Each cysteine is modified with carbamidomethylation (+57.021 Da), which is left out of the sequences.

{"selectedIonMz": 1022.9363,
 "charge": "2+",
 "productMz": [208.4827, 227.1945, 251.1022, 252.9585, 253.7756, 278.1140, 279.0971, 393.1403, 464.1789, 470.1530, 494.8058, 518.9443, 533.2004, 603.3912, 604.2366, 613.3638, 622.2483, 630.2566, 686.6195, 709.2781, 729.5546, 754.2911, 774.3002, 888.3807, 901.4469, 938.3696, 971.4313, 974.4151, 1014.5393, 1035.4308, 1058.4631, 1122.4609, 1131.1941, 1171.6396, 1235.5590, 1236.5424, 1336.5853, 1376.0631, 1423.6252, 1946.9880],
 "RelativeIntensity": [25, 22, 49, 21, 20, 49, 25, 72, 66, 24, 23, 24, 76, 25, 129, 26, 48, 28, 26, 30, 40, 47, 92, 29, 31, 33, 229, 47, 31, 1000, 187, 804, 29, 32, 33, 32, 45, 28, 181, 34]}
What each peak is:
  754.2911 y_6
  938.3696 y_8 +PS
  1035.4308 y_9 +P
  1122.4609 y_10 +S
  1336.5853 y_12 +TI
  1423.6252 y_13 +S
  279.0971 b_2 +DY
  393.1403 b_3 +N
  464.1789 b_4 +A
  622.2483 b_6 +SA
  709.2781 b_7 +S
  971.4313 y_9-CH4SO
  1058.4631 y_10-CH4SO
  533.2004 b_5-H2O
  604.2366 b_6-H2O
  251.1022 a_2
  278.1140 internal YN
Ranked matches:
1. DYNASASTISPPSSM(ox)EEDK - 0.99
Calculated mass: 2043.8579 Da | Precursor mass error: +0.1 ppm | Precursor neutral mass: 2043.858 Da | Order not shown by the fragments: D1-Y2, S5-A6, T8-I9, P12-S13, S14-K19

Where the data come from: The sample under study is from Mus musculus. Sample conditions: material: RNA pull-down eluate from differentiated neuronal cell lysate; extract: desthiobiotinylated RNA affinity purification. Digested with trypsin. Run on Q Exactive HF. Fragment peaks have been charge-reduced to 1+ wherever their charge could be determined.